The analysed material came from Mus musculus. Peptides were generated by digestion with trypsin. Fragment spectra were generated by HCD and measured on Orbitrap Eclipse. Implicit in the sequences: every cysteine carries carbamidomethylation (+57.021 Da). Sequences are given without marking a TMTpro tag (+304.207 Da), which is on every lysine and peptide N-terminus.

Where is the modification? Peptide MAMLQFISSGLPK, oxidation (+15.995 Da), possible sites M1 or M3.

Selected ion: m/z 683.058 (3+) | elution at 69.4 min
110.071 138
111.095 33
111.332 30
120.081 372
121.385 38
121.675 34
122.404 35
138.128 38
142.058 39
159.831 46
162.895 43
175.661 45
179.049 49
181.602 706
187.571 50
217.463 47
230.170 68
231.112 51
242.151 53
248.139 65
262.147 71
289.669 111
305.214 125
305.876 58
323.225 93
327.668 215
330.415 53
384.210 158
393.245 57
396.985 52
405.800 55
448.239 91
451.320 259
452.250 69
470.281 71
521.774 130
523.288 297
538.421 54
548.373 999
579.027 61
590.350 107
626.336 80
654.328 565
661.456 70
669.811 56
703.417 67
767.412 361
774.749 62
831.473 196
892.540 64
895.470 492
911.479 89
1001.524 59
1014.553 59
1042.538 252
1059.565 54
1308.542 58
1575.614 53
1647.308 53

The site turns out to be M1: M[+15.9949]AMLQFISSGLPK. The ion evidence from b1 at 452.250 and b2 at 523.288 matches a modified M1 and not a modification on M3.

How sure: firm, 99%
Fragment annotation: 451.320: y1 +K, 548.373: y2 +P, 661.456: y3 +L, 892.540: y6 +SSG, 452.250: b1 +M[+15.9949], 523.288: b2 +A, 654.328: b3 +M, 767.412: b4 +L, 895.470: b5 +Q, 1042.538: b6 +F, 703.417: b4-CH4SO, 831.473: b5-CH4SO, 626.336: a3, 242.151: int LQ, 120.081: imm. F, 305.214: tag ion